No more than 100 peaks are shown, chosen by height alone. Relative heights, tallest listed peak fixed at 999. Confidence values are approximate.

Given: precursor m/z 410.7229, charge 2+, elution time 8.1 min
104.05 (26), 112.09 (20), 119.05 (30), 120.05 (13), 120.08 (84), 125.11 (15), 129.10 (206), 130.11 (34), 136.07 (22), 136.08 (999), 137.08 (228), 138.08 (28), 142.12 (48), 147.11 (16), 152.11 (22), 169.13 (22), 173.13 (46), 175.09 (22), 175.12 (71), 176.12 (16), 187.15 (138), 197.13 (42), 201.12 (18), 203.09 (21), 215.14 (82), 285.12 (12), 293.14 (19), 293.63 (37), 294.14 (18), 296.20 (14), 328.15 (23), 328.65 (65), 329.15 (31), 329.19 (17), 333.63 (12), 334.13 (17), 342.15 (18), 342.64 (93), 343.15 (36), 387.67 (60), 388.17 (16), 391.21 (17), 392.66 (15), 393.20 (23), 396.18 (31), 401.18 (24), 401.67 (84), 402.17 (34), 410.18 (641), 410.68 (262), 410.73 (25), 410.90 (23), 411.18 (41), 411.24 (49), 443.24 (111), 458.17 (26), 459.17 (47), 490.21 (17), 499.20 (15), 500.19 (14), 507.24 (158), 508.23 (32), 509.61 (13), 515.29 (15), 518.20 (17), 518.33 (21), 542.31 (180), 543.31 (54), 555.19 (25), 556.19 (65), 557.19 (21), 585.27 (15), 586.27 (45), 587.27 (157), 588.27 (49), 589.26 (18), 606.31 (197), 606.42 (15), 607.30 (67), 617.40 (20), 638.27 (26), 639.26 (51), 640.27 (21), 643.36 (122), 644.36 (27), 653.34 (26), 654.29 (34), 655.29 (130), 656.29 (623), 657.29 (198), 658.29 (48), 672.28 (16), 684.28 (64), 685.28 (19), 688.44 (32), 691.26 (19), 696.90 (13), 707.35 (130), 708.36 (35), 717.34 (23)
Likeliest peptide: LTVNAM[+15.9949]R (confidence 0.99)
PTMs: oxidation on M6
Calculated monoisotopic mass: 819.4273 Da
Precursor mass error: +4.8 ppm
Backbone bonds with an ion: 5 of 6
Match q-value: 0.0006
Taxon: Acididesulfobacillus acetoxydans
Precursor neutral mass: 819.431 Da
Residues whose order the peaks leave open: A5-M6
Peak identities: 175.12 -> y1 +R | 393.20 -> y3 +AM[+15.9949] | 507.24 -> y4 +N | 606.31 -> y5 +V | 707.35 -> y6 +T | 215.14 -> b2 +LT | 329.19 -> y3-CH4SO | 443.24 -> y4-CH4SO | 490.21 -> y4-NH3 | 542.31 -> y5-CH4SO | 643.36 -> y6-CH4SO | 197.13 -> b2-H2O | 296.20 -> b3-H2O | 187.15 -> a2 | 104.05 -> Imm-M | 112.09 -> Imm-R-NH3 | 176.12 -> y1 isotope | 543.31 -> y5-CH4SO isotope | 607.30 -> y5 isotope | 644.36 -> y6-CH4SO isotope | 708.36 -> y6 isotope

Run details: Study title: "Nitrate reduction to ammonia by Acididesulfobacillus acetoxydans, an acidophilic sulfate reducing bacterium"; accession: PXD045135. The sample is from Acididesulfobacillus acetoxydans. The sample: strain: DSM 29876; material: cells; medium: anoxic basal medium with glycerol and yeast extract; time: mid-exponential phase; treatment: sulfate as electron acceptor (20 mM sulfate). The peptides come from proteins digested with trypsin. The spectra come from Orbitrap Exploris 480, and fragmentation was by HCD.